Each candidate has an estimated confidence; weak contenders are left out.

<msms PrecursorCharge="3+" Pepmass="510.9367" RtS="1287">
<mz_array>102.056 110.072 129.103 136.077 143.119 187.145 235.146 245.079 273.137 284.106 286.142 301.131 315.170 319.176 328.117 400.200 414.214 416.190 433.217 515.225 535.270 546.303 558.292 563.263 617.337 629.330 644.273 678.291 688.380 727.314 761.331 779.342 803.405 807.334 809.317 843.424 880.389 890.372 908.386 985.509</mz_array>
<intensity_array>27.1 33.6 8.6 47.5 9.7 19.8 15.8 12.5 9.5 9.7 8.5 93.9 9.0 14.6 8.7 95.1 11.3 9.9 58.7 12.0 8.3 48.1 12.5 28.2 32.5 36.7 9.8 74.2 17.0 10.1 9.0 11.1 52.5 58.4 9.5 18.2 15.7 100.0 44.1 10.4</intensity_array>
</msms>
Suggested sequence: DKSVQAVDAALNGSR (confident)
PTMs: none; Precursor mass error: +5.5 ppm; Bond coverage: 8 of 14; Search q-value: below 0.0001; Source protein: Lon protease (lon, A0A4P6HPL7); Protein positions: 62-76
Peak identities:
| m/z | ion |
|---|---|
| 319.176 | y(3) |
| 433.217 | y(4) |
| 546.303 | y(5) |
| 617.337 | y(6) |
| 688.380 | y(7) |
| 803.405 | y(8) |
| 558.292 | b(5) |
| 629.330 | b(6) |
| 315.170 | b(6)++ |
| 843.424 | b(8) |
| 985.509 | b(10) |
| 416.190 | y(4)-NH3 |
| 286.142 | int(AVD) |

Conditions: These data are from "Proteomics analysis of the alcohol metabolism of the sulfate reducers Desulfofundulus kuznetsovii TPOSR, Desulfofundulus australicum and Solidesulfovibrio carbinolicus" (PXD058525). Sample details: material: cells; genotype: wild type; treatment: electron donor: methanol; dose: 20 mM; medium: sulfate basal medium with cobalt and vitamin B12; time: mid-exponential phase. Proteins were proteolysed with trypsin. Recorded with HCD fragmentation (instrument: Orbitrap Exploris 480).